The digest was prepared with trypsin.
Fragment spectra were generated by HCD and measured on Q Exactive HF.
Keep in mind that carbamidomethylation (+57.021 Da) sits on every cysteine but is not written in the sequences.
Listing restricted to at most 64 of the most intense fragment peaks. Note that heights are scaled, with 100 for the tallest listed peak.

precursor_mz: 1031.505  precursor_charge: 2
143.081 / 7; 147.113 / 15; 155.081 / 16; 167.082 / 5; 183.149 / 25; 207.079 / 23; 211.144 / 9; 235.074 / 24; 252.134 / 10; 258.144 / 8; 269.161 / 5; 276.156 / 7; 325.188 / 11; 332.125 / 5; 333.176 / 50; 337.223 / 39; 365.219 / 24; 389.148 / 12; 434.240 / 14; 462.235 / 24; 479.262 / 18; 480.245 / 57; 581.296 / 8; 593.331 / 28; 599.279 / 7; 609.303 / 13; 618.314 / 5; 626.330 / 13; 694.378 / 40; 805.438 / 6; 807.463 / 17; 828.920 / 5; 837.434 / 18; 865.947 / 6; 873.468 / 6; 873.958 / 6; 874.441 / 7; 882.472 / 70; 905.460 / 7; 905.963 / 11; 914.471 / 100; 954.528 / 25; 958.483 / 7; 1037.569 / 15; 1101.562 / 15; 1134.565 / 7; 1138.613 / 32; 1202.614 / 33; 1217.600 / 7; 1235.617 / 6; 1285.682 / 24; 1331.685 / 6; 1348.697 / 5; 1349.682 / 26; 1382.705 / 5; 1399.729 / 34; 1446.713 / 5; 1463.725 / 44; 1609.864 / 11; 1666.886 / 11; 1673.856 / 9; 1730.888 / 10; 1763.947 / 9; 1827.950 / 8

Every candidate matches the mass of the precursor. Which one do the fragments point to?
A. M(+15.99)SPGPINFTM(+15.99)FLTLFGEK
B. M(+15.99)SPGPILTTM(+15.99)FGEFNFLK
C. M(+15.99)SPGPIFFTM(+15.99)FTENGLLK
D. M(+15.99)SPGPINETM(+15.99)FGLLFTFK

M(+15.99)SPGPINFTM(+15.99)FLTLFGEK, choice A.

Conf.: confident, 99%
Peak annotations: 147.113 y1, 155.081 internal PG, 183.149 internal PI-CO, 207.079 a2, 211.144 internal PI, 235.074 b2, 252.134 internal PGP, 258.144 y2-H2O, 276.156 y2, 325.188 internal PIN, 332.125 b3, 333.176 y3, 365.219 internal PGPI, 389.148 b4, 462.235 y4-H2O, 479.262 internal PGPIN, 480.245 y4, 593.331 y5, 599.279 b6, 626.330 internal PGPINF, 694.378 y6, 805.438 y14-CH4SO++, 807.463 y7, 828.920 y14-NH3++, 837.434 y14++, 865.947 y15++, 882.472 y16-CH4SO++, 905.460 y16-H2O++, 905.963 y16-NH3++, 914.471 y16++, 954.528 y8, 1037.569 y9-CH4SO, 1101.562 y9, 1138.613 y10-CH4SO, 1202.614 y10, 1285.682 y11-CH4SO, 1331.685 y11-H2O, 1349.682 y11, 1399.729 y12-CH4SO, 1446.713 y12-NH3, 1463.725 y12, 1609.864 y14-CH4SO, 1666.886 y15-CH4SO, 1673.856 y14, 1730.888 y15, 1763.947 y16-CH4SO, 1827.950 y16